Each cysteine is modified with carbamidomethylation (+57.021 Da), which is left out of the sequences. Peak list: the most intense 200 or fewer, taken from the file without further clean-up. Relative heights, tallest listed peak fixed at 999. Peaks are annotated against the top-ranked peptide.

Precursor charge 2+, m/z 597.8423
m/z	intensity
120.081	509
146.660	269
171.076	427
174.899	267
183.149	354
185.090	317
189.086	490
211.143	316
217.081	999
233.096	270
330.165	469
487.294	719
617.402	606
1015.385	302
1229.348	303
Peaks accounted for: 617.40: y5, 217.08: b2 +TD, 330.17: b3 +L, 189.09: a2, 183.15: PL-CO internal, 211.14: PL internal, 120.08: F immonium
Ranked matches:
  TDLFTPLFLK (good, 90%)
Modified residues: none | Molecular formula: C59H91N11O15 | Calculated monoisotopic mass: 1193.6696 Da | Explained intensity: 57% | Protein match: Alanine--tRNA ligase (H312_02481, A0A059EZG4) | Stretches of unproven order: T1-D2, F4-T5, P6-K10

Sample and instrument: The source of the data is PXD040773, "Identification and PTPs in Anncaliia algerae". Sampled organism(s): Anncaliia algerae. Sample conditions: material: purified polar tubes from germinated spores; extract: sequential extract: 2.5% SDS, then 2.5% SDS with 100 mM DTT. Proteolytic enzyme: trypsin. Fragmentation was carried out by HCD, with Q Exactive HF as the instrument.